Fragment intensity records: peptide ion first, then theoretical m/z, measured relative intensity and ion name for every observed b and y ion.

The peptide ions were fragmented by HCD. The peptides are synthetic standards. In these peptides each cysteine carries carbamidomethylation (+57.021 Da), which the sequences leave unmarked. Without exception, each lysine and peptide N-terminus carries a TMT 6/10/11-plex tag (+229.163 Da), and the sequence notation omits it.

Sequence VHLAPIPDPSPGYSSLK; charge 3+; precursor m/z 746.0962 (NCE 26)
290.194 [3] (b3²⁺); 325.713 [16] (b4²⁺); 329.239 [2] (b1); 374.239 [17] (b5²⁺)
376.276 [18] (y1); 430.781 [22] (b6²⁺); 466.298 [9] (b2); 479.308 [2] (b7²⁺)
489.360 [10] (y2); 490.784 [100] (y7²⁺); 534.300 [6] (y8²⁺); 536.821 [23] (b8²⁺)
576.392 [18] (y3); 579.382 [14] (b3); 582.827 [47] (y9²⁺); 585.348 [3] (b9²⁺)
628.864 [14] (b10²⁺); 640.340 [3] (y10²⁺); 650.419 [57] (b4); 663.424 [33] (y4)
688.867 [67] (y11²⁺); 705.901 [5] (b12²⁺); 745.409 [1] (y12²⁺); 747.471 [5] (b5)
787.432 [5] (b13²⁺); 793.935 [6] (y13²⁺); 826.487 [9] (y5); 830.948 [2] (b14²⁺)
860.556 [76] (b6); 874.464 [1] (b15²⁺); 883.509 [11] (y6); 980.561 [45] (y7)
1067.593 [6] (y8); 1072.635 [26] (b8); 1164.646 [18] (y9); 1256.720 [12] (b10)
1279.673 [3] (y10); 1376.726 [11] (y11)

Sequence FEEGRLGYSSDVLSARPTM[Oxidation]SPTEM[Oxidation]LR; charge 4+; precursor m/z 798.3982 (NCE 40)
175.119 [34] (y1); 288.203 [9] (y2); 377.239 [9] (b1); 424.727 [17] (b5²⁺)
435.238 [2] (y3); 481.269 [1] (b6²⁺); 506.281 [18] (b2); 509.780 [3] (b7²⁺)
564.281 [1] (y4); 591.311 [3] (b8²⁺); 634.827 [4] (b9²⁺); 635.324 [25] (b3)
666.348 [18] (b16³⁺); 678.343 [3] (b10²⁺); 692.345 [7] (b4); 698.699 [1] (b17³⁺)
732.381 [2] (b18³⁺); 735.857 [100] (b11²⁺); 762.381 [17] (y6); 781.393 [2] (b19³⁺)
785.391 [38] (b12²⁺); 811.405 [3] (y14²⁺); 841.933 [21] (b13²⁺); 848.446 [1] (b5)
849.413 [9] (y7); 876.437 [15] (b22³⁺); 885.449 [16] (b14²⁺); 919.451 [7] (b23³⁺)
920.968 [12] (b15²⁺); 968.463 [1] (b24³⁺); 999.018 [2] (b16²⁺); 1047.545 [1] (b17²⁺)
1115.528 [2] (y20²⁺); 1470.706 [2] (b11)

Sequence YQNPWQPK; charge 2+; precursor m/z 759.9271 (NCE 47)
376.276 [43] (y1); 393.234 [94] (b1); 394.237 [9] (y4²⁺); 473.328 [100] (y2)
521.292 [58] (b2); 601.387 [2] (y3); 635.335 [47] (b3); 732.388 [7] (b4)
787.466 [1] (y4); 884.519 [1] (y5); 918.467 [3] (b5)